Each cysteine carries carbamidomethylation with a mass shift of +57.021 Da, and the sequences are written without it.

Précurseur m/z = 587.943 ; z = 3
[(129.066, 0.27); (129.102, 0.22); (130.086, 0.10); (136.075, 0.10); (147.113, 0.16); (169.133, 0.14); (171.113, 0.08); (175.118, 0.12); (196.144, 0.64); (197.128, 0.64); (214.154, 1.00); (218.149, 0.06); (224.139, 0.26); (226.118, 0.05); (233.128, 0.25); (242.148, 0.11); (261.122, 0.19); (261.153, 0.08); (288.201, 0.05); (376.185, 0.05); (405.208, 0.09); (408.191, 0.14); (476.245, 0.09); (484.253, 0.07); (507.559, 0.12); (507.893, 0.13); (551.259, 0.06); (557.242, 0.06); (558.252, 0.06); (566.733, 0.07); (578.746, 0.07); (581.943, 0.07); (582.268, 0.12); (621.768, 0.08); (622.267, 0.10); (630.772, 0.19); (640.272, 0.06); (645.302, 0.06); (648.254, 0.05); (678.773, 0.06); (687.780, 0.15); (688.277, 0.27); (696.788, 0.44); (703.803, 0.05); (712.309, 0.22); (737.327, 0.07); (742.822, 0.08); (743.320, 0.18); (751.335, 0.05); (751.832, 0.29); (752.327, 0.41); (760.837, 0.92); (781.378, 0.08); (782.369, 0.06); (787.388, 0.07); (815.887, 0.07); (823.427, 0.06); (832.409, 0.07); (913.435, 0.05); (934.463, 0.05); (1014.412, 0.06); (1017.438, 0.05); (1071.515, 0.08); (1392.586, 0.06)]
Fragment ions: 147.11: y1 +K | 261.15: y2 +N | 405.21: y4 +GS | 476.25: y5 +A | 1014.41: y11 | 557.24: y12 2+ +V | 630.77: y13 2+ +F | 712.31: y14 2+ +Y | 760.84: y15 2+ +P | 507.56: y15 3+ | 242.15: b2 +QI | 129.10: y1-H2O | 130.09: y1-NH3 | 621.77: y13-H2O 2+ | 622.27: y13-NH3 2+ | 703.80: y14-NH3 2+ | 751.83: y15-H2O 2+ | 752.33: y15-NH3 2+ | 224.14: b2-H2O | 484.25: b4-H2O | 214.15: a2 | 581.94: precursor-H2O 3+ | 582.27: precursor-NH3 3+ | 129.07: int. AG | 233.13: int. PY-CO | 261.12: int. PY | 408.19: int. PYF | 136.08: imm. Y | 507.89: y15 3+ 13C
Best hit: QIPYFVGGSADLAGSNK, carrying a calcium ion in place of two protons (+37.947 Da) at an undetermined site
Confidence: 90%
From protein: Transketolase (BATR1942_06975, A0ABM5LWU4)
Protein positions: 370-386
Measured neutral mass: 1760.807 Da

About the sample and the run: In terms of species, the sample is from Bacillus atrophaeus ATCC 9372. Conditions of this sample: strain: ATCC 9372; material: spores; extract: SDS-PAGE single band, trypsin digest. For digestion, trypsin was used. Instrument used: Q Exactive HF.